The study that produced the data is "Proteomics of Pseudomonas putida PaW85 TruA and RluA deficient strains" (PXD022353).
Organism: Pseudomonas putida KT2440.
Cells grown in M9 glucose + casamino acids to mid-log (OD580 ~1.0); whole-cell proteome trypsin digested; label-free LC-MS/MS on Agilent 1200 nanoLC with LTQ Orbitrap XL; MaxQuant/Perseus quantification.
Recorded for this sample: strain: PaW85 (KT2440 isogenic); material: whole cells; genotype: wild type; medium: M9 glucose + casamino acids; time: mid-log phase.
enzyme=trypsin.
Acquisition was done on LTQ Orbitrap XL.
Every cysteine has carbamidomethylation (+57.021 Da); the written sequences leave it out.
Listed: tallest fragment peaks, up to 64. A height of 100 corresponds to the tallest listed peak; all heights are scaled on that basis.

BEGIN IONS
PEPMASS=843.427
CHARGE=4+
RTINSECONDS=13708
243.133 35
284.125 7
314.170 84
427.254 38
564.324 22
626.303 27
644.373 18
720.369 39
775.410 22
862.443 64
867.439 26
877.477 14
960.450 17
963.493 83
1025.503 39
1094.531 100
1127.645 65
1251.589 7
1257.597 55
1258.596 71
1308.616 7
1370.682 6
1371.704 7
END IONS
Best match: EIMSSCLALEEPLKIAYLGPEGTFTQAAAMK picked at isotope +1 35%; else EIM(+15.99)SSCLALEQPLKVAYLGPEGTFTQAAAMK 25%
Precursor neutral mass: 3369.679 Da (M+1 peak)
Annotation (best match):
720.369,y7
867.439,y8
1025.503,y10
1251.589,y12
626.303,y12^2
1308.616,y13
243.133,b2
284.125,int(GPE)
314.170,int(ALE)
427.254,int(LALE)